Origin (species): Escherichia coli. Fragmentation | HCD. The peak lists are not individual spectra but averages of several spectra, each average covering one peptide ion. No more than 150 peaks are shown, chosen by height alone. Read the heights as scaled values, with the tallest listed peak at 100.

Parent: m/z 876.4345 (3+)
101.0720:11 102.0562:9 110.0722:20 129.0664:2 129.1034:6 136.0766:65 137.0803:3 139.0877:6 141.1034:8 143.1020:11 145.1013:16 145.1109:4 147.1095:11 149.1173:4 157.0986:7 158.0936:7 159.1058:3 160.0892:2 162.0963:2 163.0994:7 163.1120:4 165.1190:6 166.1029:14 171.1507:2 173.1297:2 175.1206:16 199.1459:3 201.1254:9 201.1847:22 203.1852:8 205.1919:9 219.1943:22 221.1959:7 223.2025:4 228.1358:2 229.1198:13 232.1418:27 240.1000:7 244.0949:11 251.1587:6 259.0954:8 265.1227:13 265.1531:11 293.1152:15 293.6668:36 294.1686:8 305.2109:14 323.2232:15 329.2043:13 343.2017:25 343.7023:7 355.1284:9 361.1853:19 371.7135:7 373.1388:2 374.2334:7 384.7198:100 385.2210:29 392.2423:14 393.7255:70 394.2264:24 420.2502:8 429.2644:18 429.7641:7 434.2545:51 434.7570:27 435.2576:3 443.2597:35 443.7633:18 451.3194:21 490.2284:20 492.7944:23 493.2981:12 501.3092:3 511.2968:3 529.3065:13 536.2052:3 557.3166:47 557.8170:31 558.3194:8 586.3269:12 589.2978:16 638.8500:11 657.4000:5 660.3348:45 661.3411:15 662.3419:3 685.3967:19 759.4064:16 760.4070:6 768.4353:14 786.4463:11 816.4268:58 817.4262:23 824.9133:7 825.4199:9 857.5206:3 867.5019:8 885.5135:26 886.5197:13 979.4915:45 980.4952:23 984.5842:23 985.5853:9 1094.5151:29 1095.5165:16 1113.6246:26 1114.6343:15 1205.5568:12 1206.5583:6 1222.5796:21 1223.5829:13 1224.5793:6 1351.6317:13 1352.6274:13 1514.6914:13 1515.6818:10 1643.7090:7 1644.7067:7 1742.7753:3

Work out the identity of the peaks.
384.72: b5-H2O++
393.73: b5++
136.08: immonium Y
816.43: y8+
434.25: b6-H2O++
557.32: b8++
979.49: y9+
660.33: y6+
293.67: b3++
443.26: b6++
557.82: b8++ isotope
385.22: b5-H2O++ isotope
1094.52: y10+
434.76: b6-H2O++ isotope
232.14: y2+
885.51: b6+
1113.62: b8+
343.20: b4++
394.23: b5++ isotope
492.79: b7++
817.43: y8+ isotope
984.58: b7+
980.50: y9+ isotope
1222.58: y11+
490.23: y4+
110.07: immonium H
361.19: y3+
685.40: b4+
443.76: b6++ isotope
1095.52: y10+ isotope
175.12: y1+
589.30: y5+
759.41: y7+
1114.63: b8+ isotope
293.12: int. EY
661.34: y6+ isotope
768.44: b5-H2O+
305.21: whole tag
392.24: b1+
1352.63: y12+ isotope
265.12: int. EY-CO
229.12: int. VE
529.31: b2+
1514.69: y13+
1351.63: y12+
886.52: b6+ isotope
1223.58: y11+ isotope
493.30: b7++ isotope
1205.56: y11-NH3+
586.33: b3+
244.09: int. QD
638.85: b9++
265.15: b2++
786.45: b5+
101.07: immonium Q
1515.68: y13+ isotope
201.13: int. VT
985.59: b7+ isotope
355.13: int. EQD-H2O
102.06: immonium E
825.42: b12++ isotope
558.32: b8++ 2nd isotope
867.50: b6-H2O+
259.10: int. EE
294.17: b3++ isotope
158.09: y1-NH3+
1643.71: y14+
343.70: b4++ isotope
824.91: b12++
1644.71: y14+ isotope
157.10: int. GV
1224.58: y11+ 2nd isotope
760.41: y7+ isotope
1206.56: y11-NH3+ isotope
129.10: int. GV-CO
657.40: a4+
511.30: b2-H2O+
137.08: immonium Y isotope
662.34: y6+ 2nd isotope
199.15: int. VV
536.21: int. YEQD
435.26: b6-H2O++ 2nd isotope
857.52: a6+
501.31: a2+
373.14: int. EQD
171.15: int. VV-CO
228.14: int. GVA
173.13: int. VT-CO

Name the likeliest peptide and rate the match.
(+304.21)-SHGVTVVEYEQDYGVAVEEGR (0.99)

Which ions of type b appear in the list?
b1, b2, b3, b4, b5, b6, b7, b8, b9 and b12.

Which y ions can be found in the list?
y1, y2, y3, y4, y5, y6, y7, y8, y9, y10, y11, y12, y13 and y14.